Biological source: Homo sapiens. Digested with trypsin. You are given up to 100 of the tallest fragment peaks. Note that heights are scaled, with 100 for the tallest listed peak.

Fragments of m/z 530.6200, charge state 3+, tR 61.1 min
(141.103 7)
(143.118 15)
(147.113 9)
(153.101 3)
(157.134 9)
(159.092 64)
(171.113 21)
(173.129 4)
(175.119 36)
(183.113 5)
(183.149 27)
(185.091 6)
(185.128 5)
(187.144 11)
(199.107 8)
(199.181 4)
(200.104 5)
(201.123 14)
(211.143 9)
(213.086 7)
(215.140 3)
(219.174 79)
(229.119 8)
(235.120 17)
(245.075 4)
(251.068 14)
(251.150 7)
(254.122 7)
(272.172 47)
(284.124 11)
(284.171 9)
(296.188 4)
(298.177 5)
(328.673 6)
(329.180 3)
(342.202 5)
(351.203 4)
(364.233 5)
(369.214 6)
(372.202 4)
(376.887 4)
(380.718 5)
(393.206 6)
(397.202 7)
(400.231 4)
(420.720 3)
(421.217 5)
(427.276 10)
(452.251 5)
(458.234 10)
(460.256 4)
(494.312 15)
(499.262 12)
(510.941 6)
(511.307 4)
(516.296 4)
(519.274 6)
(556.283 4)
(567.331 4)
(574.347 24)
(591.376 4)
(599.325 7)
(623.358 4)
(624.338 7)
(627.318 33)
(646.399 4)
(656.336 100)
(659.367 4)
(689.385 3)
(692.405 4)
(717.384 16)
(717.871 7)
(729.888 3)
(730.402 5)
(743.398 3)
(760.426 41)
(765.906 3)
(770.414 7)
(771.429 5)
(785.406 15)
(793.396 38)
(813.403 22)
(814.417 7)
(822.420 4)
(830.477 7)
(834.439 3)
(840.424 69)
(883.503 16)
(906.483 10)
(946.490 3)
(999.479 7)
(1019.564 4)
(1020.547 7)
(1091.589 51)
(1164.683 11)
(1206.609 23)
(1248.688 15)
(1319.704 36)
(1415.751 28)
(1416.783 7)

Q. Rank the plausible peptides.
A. GGRLDGAWWFLRR
Posterior probability: 0.99
Alternatives: none in contention

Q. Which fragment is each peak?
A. {"159.092": "imm. W", "175.119": "y1", "254.122": "b3-17", "296.188": "y4^2", "380.718": "y5-17^2", "427.276": "y3-17", "499.262": "b5", "556.283": "b6", "574.347": "y4-17", "591.376": "y4", "599.325": "a7", "627.318": "b7", "729.888": "y11-17^2", "760.426": "y5-17", "785.406": "a8", "813.403": "b8", "946.490": "y6-17", "999.479": "b9", "1091.589": "y8", "1206.609": "y9", "1319.704": "y10", "1415.751": "b12"}
Probable co-eluting peptide: TPLSALGLKPHNPADILLHPTGEPR [z=5] - b2 199.107, y2 272.172, y4 458.234, y6 656.336, y7 793.396, y8 906.483, y9 1019.564